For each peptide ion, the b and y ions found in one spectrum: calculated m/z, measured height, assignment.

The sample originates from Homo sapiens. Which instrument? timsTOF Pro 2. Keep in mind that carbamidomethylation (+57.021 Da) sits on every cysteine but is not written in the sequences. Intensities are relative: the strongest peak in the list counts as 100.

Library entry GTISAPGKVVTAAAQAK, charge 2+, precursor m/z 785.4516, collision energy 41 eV
346.208|82 (y3)
359.193|72 (b4)
417.246|15 (y4)
430.230|75 (b5)
488.283|35 (y5)
559.320|15 (y6)
660.367|100 (y7)
759.436|37 (y8)
811.467|15 (b9)
910.536|40 (b10)
986.599|60 (y10)
1011.583|37 (b11)
1043.621|20 (y11)
1140.674|86 (y12)
1211.711|54 (y13)
1224.695|66 (b14)

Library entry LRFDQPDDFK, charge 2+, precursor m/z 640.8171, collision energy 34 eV
294.181|90 (y2)
409.208|67 (y3)
417.261|67 (b3)
532.288|65 (b4)
621.288|65 (y5)
660.346|100 (b5)
872.426|17 (b7)
987.453|83 (b8)
1134.521|76 (b9)

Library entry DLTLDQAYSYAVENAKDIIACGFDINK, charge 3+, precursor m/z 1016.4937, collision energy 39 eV
261.156|23 (y2)
330.166|100 (b3)
374.240|42 (y3)
427.197|36 (y7(2+))
443.250|74 (b4)
489.267|15 (y4)
519.258|35 (y9(2+))
558.277|28 (b5)
636.335|7 (y5)
686.336|7 (b6)
693.357|8 (y6)
697.361|8 (y12(2+))
757.373|70 (b7)
853.387|30 (y7)
854.422|73 (y15(2+))
891.931|45 (b16(2+))
924.424|17 (y8)
949.444|52 (b17(2+))
1007.468|8 (b9)
1021.007|36 (y18(2+))
1037.508|36 (y9)
1064.523|32 (y19(2+))
1146.054|36 (y20(2+))
1170.531|16 (b10)
1181.573|54 (y21(2+))
1245.602|20 (y22(2+))
1303.116|21 (y23(2+))
1359.658|9 (y24(2+))
1410.182|27 (y25(2+))

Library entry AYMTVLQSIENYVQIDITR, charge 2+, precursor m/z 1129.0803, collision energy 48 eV
366.148|100 (b3)
389.251|88 (y3)
467.196|67 (b4)
504.278|44 (y4)
1121.595|98 (y9)
1136.566|63 (b10)
1250.638|50 (y10)
1450.754|19 (y12)

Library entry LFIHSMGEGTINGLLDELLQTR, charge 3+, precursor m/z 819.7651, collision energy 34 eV
404.225|60 (y3)
486.734|21 (b9(2+))
511.303|61 (b4)
517.309|100 (y4)
636.351|21 (y11(2+))
650.821|26 (b12(2+))
679.332|65 (b13(2+))
729.375|24 (b6)
735.874|10 (b14(2+))
759.436|11 (y6)
786.397|10 (b7)
849.930|64 (b16(2+))
874.463|66 (y7)
972.461|40 (b9)
987.547|52 (y8)
1027.535|28 (b19(2+))
1073.508|11 (b10)
1100.631|25 (y9)
1142.088|22 (b21(2+))
1157.652|68 (y10)
1186.593|10 (b11)
1271.695|33 (y11)
1357.657|20 (b13)
1470.741|31 (b14)

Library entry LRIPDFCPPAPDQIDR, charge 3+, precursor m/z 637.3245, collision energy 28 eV
371.716|32 (b6(2+))
372.188|26 (y6(2+))
403.230|13 (y3)
407.706|30 (y7(2+))
451.731|35 (b7(2+))
500.258|15 (b8(2+))
504.759|100 (y9(2+))
531.289|29 (y4)
548.784|24 (b9(2+))
584.303|15 (b10(2+))
595.356|44 (b5)
646.315|13 (y5)
742.425|34 (b6)
743.368|60 (y6)
814.405|24 (y7)
902.455|37 (b7)
911.458|7 (y8)
1008.511|28 (y9)
1167.598|6 (b10)

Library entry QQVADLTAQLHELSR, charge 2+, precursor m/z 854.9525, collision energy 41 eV
257.124|63 (b2)
262.151|66 (y2)
356.193|61 (b3)
375.235|64 (y3)
504.278|73 (y4)
542.257|46 (b5)
641.337|100 (y5)
655.341|33 (b6)
754.421|51 (y6)
882.479|36 (y7)
953.516|31 (y8)
1054.564|40 (y9)
1167.648|15 (y10)
1282.675|31 (y11)
1353.712|33 (y12)
1452.781|40 (y13)

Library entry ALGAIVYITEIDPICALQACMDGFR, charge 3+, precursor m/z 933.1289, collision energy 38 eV
322.187|57 (y2)
379.209|100 (y3)
426.271|91 (b5)
494.236|34 (y4)
525.340|35 (b6)
549.247|49 (y9(2+))
584.766|14 (y10(2+))
625.276|36 (y5)
688.403|17 (b7)
769.849|44 (y13(2+))
785.307|14 (y6)
801.487|27 (b8)
827.363|13 (y14(2+))
856.344|42 (y7)
902.535|65 (b9)
984.403|69 (y8)
998.950|16 (y17(2+))
1031.577|52 (b10)
1097.487|14 (y9)
1168.524|16 (y10)
1259.688|14 (b12)
1328.554|53 (y11)
1538.691|29 (y13)